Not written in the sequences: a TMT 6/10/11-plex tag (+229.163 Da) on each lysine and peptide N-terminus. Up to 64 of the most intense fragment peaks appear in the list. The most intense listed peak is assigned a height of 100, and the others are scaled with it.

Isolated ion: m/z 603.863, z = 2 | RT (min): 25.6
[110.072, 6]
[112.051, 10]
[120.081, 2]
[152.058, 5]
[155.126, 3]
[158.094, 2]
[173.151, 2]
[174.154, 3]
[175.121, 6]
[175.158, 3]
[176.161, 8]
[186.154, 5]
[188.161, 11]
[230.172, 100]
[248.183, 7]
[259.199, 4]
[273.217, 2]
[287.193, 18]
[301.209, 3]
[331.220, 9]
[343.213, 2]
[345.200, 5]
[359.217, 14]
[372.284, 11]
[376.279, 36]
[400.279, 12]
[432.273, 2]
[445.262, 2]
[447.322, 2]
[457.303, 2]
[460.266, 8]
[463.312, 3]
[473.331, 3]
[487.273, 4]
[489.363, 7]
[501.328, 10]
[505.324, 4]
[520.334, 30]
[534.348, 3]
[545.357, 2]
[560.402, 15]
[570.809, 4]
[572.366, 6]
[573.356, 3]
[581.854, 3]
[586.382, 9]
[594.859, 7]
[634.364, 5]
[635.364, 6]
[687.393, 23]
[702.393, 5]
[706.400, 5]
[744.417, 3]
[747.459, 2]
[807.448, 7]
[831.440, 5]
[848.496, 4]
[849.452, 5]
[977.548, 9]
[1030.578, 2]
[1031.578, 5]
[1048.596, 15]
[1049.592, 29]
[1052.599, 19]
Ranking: {"GLTADGSK": 0.99}
Explained intensity: 50%; Cleavages seen: 7 of 7; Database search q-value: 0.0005; Observed mass: 1205.711 Da; Residues whose order the peaks leave open: none
Assigned peaks: 230.172: whole tag, 259.199: a1, 287.193: b1, 372.284: a2, 376.279: y1, 400.279: b2, 463.312: y2, 473.331: a3, 501.328: b3, 520.334: y3, 572.366: b4, 594.859: precursor-H2O^2+, 635.364: y4, 687.393: b5, 706.400: y5, 744.417: b6, 807.448: y6

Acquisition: TMT-labelled peptides; LC-MS/MS with Top10 HCD, isolation window 2, stepped collision energy 45, 60 min gradient. The protease here was trypsin. Fragmentation | HCD.